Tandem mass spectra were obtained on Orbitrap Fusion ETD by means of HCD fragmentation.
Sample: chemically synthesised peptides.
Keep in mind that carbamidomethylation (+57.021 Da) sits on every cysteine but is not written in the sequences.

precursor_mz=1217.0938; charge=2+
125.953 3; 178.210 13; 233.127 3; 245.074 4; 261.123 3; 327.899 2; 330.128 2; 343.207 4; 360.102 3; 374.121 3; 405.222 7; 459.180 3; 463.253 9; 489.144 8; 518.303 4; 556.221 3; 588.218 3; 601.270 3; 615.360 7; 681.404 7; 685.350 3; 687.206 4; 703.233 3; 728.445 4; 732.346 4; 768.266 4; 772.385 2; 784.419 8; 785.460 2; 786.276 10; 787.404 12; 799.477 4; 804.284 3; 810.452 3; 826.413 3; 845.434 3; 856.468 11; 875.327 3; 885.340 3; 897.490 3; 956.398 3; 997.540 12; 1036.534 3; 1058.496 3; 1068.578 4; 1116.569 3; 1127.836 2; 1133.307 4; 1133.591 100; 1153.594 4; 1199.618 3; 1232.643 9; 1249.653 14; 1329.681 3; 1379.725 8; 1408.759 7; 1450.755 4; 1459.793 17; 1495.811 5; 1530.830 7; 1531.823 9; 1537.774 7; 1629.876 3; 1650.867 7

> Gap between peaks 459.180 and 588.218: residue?
The interval measures 129.038 and matches glutamate (E), residue mass 129.043.

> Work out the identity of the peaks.
* 463.253 = y4
* 732.346 = y7
* 845.434 = y8
* 1249.653 = y12
* 1459.793 = y14
* 1530.830 = y15
* 1629.876 = y16
* 330.128 = b3
* 459.180 = b4
* 588.218 = b5
* 703.233 = b6
* 804.284 = b7
* 786.276 = b7-H2O
* 885.340 = b8-H2O
* 956.398 = b9-H2O
* 360.102 = internal DDE
* 374.121 = internal DEE
* 405.222 = internal LPGH
* 489.144 = internal DDEE
* 518.303 = internal PGHLL
* 615.360 = internal PLPGHL
* 1531.823 = y15 M+1

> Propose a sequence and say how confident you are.
VDDEEDTVAPLPGHLLGPDPYAL - 99%

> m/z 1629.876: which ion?
m/z 1629.876 is labelled y16, which refers to the last 16 residues (VAPLPGHLLGPDPYAL), charge 1+.